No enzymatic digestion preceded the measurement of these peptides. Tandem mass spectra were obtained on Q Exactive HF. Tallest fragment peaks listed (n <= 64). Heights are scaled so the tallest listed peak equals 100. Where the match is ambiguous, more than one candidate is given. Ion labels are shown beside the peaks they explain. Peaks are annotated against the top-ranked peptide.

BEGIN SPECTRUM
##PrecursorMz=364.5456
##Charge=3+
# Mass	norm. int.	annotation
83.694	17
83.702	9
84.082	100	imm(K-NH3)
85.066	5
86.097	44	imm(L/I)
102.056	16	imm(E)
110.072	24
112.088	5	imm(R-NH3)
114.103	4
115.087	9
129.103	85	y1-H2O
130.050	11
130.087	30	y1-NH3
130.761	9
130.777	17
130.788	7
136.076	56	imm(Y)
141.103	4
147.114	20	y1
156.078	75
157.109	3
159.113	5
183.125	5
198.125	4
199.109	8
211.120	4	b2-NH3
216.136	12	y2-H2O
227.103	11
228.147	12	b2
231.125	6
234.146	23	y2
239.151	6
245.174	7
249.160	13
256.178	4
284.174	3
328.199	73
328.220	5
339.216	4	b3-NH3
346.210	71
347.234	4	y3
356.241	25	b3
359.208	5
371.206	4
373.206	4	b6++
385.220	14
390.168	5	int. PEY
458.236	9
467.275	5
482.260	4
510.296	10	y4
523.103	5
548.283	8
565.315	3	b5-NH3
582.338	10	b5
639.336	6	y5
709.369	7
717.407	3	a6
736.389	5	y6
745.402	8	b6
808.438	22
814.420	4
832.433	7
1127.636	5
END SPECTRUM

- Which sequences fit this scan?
  RAKPEYISK, probability 99%

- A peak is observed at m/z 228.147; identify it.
  The signal at m/z 228.147 is annotated b2: the first 2 residues (RA), charge 1+.

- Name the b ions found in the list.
  b2, b3, b5 and b6.